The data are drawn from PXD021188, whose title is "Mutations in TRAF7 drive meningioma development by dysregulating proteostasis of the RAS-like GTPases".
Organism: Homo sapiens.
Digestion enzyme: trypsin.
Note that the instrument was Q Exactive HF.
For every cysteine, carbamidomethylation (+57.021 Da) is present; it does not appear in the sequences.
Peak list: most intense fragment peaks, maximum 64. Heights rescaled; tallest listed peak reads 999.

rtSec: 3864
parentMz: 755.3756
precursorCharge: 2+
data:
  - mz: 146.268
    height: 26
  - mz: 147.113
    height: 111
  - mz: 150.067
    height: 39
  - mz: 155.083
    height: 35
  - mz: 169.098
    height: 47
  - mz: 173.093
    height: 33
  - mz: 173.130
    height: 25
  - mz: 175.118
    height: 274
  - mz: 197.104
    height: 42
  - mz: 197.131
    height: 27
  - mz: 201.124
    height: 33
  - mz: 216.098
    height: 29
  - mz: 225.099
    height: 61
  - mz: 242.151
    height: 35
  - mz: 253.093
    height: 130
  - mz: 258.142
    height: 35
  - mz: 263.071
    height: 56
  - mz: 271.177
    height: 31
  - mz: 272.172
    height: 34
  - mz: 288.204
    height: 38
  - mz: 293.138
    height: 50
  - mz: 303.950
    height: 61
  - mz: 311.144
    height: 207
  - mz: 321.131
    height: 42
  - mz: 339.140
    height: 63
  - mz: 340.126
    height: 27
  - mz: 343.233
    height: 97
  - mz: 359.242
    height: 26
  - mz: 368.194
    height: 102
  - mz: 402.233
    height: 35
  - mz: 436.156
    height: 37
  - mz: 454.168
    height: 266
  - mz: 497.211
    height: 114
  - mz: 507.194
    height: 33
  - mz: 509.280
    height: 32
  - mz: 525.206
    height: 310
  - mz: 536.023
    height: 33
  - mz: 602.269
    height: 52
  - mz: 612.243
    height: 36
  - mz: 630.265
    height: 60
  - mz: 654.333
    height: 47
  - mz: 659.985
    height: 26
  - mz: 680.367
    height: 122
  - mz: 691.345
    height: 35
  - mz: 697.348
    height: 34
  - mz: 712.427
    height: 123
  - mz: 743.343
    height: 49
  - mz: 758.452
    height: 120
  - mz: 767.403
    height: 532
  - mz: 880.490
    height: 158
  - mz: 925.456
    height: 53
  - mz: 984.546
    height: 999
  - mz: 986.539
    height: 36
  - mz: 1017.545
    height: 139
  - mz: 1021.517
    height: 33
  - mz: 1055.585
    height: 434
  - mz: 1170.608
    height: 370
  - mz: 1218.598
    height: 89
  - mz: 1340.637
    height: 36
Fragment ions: y1 +R 175.118; y2 +I 288.204; y3 +A 359.242; y7 758.452; y9 +PE 984.546; y10 +A 1055.585; y11 +D 1170.608; y12²⁺ +H 654.333; b4 339.140; b5 +D 454.168; b6 +A 525.206; y2-NH3 271.177; b4-H2O 321.131; b5-H2O 436.156; b6-H2O 507.194; b13-H2O²⁺ 602.269; a4 311.144; a6 497.211; int(AP) 169.098; int(SH-CO) 197.104; int(NT) 216.098; int(SH) 225.099; int(HD) 253.093; int(SHD) 340.126
Peptide call: GGSHDAPENTLAAIR as its M+1 isotope
Certainty: 90%
Mods: none; Elemental formula: C62H101N21O23; Calculated mass: 1507.7379 Da; Explained intensity: 61%; Bonds covered: 8 of 14; Residues whose order the peaks leave open: G1-S3, P7-E8, N9-A12